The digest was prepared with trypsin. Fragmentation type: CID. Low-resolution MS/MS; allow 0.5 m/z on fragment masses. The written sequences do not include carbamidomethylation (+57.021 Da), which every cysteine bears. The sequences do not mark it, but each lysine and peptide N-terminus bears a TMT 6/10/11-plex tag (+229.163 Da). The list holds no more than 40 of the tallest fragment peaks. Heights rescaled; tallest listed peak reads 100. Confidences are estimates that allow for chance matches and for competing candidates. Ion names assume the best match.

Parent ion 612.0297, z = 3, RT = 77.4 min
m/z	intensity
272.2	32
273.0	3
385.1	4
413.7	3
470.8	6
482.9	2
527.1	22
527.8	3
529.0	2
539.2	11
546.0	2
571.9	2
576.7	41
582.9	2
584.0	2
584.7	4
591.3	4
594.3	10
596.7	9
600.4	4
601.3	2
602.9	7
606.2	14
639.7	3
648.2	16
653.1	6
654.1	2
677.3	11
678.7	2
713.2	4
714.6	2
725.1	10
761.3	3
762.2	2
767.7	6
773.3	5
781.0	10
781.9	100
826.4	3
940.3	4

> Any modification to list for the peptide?
No, none to report.

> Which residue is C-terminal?
Arginine, i.e. R.

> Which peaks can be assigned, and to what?
y2 +PR = 272.2, y3 +I = 385.1, y5 +PG = 539.2, y7 +QN = 781.0, y11²⁺ = 596.7, b5 = 713.2, b6 +L = 826.4, b7 +N = 940.3, b7²⁺ = 470.8, b8²⁺ +I = 527.1, b9²⁺ +Q = 591.3, b10²⁺ +N = 648.2, b12²⁺ +PG = 725.1, b13²⁺ +I = 781.9, parent-H2O³⁺ = 606.2

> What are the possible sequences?
EAVLALNIQNPGIPR - 99%

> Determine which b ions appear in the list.
b5, b6, b7, b8, b9, b10, b12 and b13.

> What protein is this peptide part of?
Semaphorin-4A (Sema4a, Q62178), residues 82 to 96.

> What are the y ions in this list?
y2, y3, y5, y7 and y11.

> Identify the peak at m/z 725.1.
Peak m/z 725.1 -> b12²⁺: the first 12 residues (EAVLALNIQNPG), charge 2+.